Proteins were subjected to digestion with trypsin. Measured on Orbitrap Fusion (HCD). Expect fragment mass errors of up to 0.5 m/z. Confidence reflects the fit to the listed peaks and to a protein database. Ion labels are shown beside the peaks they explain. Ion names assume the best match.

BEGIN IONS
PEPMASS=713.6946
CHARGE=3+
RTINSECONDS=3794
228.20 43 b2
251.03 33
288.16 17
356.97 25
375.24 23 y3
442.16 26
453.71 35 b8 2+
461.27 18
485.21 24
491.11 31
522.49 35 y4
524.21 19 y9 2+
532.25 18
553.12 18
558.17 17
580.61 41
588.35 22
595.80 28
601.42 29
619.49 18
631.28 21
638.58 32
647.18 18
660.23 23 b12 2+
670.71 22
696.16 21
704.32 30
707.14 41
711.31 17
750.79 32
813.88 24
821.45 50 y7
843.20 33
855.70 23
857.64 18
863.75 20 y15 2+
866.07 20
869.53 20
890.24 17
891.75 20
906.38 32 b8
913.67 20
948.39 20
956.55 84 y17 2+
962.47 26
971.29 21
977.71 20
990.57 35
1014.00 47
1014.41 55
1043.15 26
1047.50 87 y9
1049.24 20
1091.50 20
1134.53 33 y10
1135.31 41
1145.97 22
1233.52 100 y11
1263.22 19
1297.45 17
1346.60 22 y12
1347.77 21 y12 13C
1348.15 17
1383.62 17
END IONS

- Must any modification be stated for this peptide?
  None.

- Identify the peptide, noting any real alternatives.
  INADNQHLVSPEAIDFLDK
Chance of being right: 0.99
Runners-up: nothing close

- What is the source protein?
  Casein kinase II subunit alpha-1 (CKA1, Q08467), residues 356 to 374 (not unique: other genes encoding it, 5).

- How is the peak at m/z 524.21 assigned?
  m/z 524.21 is labelled y9 2+, which refers to the last 9 residues (PEAIDFLDK), charge 2+.